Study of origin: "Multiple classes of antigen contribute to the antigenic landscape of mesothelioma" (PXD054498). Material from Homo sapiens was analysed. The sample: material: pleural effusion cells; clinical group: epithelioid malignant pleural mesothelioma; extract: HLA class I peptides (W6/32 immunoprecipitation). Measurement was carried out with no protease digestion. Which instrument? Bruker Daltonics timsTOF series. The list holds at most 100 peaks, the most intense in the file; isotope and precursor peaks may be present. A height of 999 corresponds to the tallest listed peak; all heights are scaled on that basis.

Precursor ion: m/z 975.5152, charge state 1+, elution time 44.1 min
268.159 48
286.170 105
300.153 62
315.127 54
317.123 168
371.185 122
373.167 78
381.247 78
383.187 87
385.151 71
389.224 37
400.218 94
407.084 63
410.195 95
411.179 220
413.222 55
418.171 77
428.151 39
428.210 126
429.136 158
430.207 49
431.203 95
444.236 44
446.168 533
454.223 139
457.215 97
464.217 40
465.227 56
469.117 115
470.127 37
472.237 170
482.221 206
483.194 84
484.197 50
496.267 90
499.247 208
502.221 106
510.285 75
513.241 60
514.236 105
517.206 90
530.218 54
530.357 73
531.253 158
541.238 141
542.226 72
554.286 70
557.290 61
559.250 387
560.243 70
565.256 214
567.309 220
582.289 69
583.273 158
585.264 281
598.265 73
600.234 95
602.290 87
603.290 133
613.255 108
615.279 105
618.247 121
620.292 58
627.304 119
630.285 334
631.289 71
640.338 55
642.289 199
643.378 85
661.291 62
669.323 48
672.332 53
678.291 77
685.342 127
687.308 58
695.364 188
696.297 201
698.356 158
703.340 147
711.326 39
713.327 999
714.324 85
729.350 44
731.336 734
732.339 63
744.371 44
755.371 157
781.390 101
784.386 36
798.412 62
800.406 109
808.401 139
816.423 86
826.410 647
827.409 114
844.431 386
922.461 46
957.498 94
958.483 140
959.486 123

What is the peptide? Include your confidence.
MQGEIATIL
Conf.: almost certain
Alternative assignments: none found

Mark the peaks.
530.357 y5, 317.123 b3, 446.168 b4, 559.250 b5, 630.285 b6, 731.336 b7, 844.431 b8, 428.151 b4-18, 429.136 b4-17, 541.238 b5-18, 542.226 b5-17, 613.255 b6-17, 713.327 b7-18, 826.410 b8-18, 418.171 a4, 531.253 a5, 602.290 a6, 703.340 a7, 816.423 a8, 957.498 precursor-18, 958.483 precursor-17, 268.159 internal IAT-18, 286.170 internal IAT, 300.153 internal GEI, 315.127 internal QGE, 371.185 internal GEIA, 428.210 internal QGEI, 631.289 b6 13C, 714.324 b7-18 13C, 732.339 b7 13C, 827.409 b8-18 13C, 959.486 precursor-17 13C

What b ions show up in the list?
b3, b4, b5, b6, b7 and b8.

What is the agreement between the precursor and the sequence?
The calculated m/z is 975.5179, so the error is -2.8 ppm.

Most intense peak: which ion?
Assignment for m/z 713.327: b7-18, i.e. the first 7 residues (MQGEIAT), charge 1+ after loss of water.

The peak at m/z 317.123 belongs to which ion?
Peak at m/z 317.123, assigned b3: the first 3 residues (MQG), charge 1+.